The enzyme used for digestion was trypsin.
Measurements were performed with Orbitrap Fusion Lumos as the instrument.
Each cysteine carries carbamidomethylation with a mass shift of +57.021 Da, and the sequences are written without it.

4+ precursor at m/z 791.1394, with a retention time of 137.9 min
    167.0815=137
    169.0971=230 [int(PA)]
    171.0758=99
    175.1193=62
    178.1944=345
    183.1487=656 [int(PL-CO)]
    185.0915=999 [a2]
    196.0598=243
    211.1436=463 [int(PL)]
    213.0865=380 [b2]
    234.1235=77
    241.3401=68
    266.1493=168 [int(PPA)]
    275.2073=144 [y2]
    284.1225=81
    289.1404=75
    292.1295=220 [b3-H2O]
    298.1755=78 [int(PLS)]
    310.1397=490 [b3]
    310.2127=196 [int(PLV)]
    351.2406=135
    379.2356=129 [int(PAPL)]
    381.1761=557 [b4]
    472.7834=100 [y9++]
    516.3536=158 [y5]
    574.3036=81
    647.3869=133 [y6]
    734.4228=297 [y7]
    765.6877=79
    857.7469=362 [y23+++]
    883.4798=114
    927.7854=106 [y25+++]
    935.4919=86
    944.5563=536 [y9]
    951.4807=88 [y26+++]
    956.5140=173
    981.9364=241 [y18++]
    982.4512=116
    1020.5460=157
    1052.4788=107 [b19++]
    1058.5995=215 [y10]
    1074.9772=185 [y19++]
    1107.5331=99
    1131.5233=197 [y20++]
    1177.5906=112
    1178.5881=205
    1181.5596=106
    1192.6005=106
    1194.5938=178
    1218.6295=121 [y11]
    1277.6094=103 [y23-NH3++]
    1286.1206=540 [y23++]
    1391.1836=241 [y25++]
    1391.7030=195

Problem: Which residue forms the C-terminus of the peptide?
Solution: Lysine, symbol K.

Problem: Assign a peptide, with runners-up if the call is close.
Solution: DPPAPLPLVIWHGMGDSCCNPLSMGAIKK (99%)

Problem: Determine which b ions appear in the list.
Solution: b2, b3, b4 and b19.

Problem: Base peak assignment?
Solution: The peak at m/z 185.0915 is assigned to a2, which represents the first 2 residues (DP), charge 1+, minus CO.

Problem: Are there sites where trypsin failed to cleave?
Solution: 1 in total, after K28.